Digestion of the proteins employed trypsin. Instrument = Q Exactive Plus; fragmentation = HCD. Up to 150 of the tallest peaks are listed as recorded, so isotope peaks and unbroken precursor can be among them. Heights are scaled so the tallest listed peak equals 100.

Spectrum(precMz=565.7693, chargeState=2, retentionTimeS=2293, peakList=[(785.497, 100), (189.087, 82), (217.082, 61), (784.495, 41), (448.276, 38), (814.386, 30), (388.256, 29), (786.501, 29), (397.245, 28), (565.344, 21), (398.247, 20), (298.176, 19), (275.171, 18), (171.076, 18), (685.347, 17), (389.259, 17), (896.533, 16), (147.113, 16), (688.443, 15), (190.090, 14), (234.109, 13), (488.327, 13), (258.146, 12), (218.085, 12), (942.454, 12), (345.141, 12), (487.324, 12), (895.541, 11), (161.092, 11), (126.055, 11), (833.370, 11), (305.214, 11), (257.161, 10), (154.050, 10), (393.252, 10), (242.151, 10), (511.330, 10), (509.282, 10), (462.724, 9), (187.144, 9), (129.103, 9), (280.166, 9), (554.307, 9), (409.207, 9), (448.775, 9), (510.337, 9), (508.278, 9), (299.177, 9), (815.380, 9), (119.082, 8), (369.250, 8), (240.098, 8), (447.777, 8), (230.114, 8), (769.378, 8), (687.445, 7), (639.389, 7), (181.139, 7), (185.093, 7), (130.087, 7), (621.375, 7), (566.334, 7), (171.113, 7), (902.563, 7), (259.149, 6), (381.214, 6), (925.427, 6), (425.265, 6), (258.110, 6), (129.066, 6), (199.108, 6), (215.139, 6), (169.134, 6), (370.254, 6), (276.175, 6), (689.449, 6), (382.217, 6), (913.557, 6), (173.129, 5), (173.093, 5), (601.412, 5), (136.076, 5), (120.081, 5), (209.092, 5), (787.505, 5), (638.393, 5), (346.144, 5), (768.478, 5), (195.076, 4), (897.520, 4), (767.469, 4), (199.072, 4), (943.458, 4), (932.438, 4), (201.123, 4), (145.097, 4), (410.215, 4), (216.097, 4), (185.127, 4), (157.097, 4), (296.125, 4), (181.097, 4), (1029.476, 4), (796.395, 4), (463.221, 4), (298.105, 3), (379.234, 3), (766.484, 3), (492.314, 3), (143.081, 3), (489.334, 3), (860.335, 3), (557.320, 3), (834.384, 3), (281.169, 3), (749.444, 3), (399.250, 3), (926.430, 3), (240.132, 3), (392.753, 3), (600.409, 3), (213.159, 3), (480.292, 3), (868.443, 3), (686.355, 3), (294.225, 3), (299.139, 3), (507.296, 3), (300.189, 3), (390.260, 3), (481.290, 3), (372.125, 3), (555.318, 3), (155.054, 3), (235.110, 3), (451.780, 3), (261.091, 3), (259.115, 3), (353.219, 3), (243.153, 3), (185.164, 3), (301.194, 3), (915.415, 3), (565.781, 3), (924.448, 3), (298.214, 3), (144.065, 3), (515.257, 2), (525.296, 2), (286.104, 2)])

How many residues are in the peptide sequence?
9 residues long.

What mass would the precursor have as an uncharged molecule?
From (m/z − 1.00728) × 2 we get 1129.524 Da.

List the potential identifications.
TSQEMEMLR(+6.02) (prob. 0.99)

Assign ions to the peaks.
161.092 is a(2); 171.076 is b(2)-H2O; 181.139 is y(1); 189.087 is b(2); 190.090 is b(2) 13C; 294.225 is y(2); 299.139 is b(3)-H2O; 425.265 is y(3); 462.724 is y(7)-H2O++; 463.221 is y(7)-H2O++ 13C; 554.307 is y(4); 685.347 is y(5); 686.355 is y(5) 13C; 814.386 is y(6); 924.448 is y(7)-H2O; 925.427 is y(7)-NH3; 926.430 is y(7)-NH3 13C; 942.454 is y(7); 943.458 is y(7) 13C; 1029.476 is y(8)

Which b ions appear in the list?
b2.

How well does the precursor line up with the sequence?
Referenced to the computed m/z of 565.7674, the error is +3.3 ppm.